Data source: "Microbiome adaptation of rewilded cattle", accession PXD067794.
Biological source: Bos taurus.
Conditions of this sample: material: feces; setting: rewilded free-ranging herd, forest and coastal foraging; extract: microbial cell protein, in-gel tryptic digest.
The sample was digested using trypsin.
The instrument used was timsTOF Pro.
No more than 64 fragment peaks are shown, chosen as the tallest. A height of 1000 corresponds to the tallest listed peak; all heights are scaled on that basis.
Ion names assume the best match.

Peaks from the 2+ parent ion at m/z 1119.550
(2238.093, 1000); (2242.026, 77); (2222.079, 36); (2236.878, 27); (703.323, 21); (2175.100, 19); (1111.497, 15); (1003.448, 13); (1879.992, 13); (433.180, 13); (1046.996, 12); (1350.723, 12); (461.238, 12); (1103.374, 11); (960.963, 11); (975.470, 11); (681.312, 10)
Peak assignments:
703.323	b6
1003.448	b9 +DAN
2238.093	precursor
Peptide: IM[Oxidation]EVDVDANSLNSNDVFVLK
Est. probability: 60%